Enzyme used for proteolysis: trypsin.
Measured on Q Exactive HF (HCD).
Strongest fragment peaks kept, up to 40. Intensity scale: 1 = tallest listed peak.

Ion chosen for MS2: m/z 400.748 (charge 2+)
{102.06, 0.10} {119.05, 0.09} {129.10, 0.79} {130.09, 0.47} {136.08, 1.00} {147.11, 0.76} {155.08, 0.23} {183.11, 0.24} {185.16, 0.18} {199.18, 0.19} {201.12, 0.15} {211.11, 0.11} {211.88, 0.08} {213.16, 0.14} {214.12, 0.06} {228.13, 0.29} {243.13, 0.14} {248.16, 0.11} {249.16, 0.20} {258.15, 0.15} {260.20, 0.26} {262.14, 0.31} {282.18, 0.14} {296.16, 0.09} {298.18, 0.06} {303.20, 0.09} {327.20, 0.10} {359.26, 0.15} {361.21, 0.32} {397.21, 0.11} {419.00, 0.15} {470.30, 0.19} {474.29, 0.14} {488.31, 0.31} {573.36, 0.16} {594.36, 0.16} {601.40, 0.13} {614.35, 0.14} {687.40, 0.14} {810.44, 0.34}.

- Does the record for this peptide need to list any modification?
  No modifications to list.

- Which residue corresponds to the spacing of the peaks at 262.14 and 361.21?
  The gap is 99.07, which matches valine (V), residue mass 99.07.

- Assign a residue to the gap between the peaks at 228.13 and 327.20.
  The separation is 99.07, consistent with valine (V) at residue mass 99.07.

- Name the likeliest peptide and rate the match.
  LNVIVDK
Reliability: 99%

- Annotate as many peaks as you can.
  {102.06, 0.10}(unknown) {119.05, 0.09}(unknown) {129.10, 0.79}(y(1)-18) {130.09, 0.47}(y(1)-17) {136.08, 1.00}(unknown) {147.11, 0.76}(y(1)) {155.08, 0.23}(unknown) {183.11, 0.24}(unknown) {185.16, 0.18}(unknown) {199.18, 0.19}(unknown) {201.12, 0.15}(unknown) {211.11, 0.11}(b(2)-17) {211.88, 0.08}(unknown) {213.16, 0.14}(unknown) {214.12, 0.06}(unknown) {228.13, 0.29}(b(2)) {243.13, 0.14}(unknown) {248.16, 0.11}(unknown) {249.16, 0.20}(unknown) {258.15, 0.15}(unknown) {260.20, 0.26}(unknown) {262.14, 0.31}(y(2)) {282.18, 0.14}(unknown) {296.16, 0.09}(unknown) {298.18, 0.06}(unknown) {303.20, 0.09}(unknown) {327.20, 0.10}(b(3)) {359.26, 0.15}(unknown) {361.21, 0.32}(y(3)) {397.21, 0.11}(unknown) {419.00, 0.15}(unknown) {470.30, 0.19}(unknown) {474.29, 0.14}(y(4)) {488.31, 0.31}(unknown) {573.36, 0.16}(y(5)) {594.36, 0.16}(unknown) {601.40, 0.13}(unknown) {614.35, 0.14}(unknown) {687.40, 0.14}(y(6)) {810.44, 0.34}(unknown).

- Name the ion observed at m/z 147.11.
  That's y(1) at m/z 147.11, in other words the last residue (K), charge 1+.

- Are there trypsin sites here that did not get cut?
  None present.

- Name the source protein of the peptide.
  Protein translocase subunit SecA 2 (secA2, Q183M9), residues 19 to 25.

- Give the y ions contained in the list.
  y1, y2, y3, y4, y5 and y6.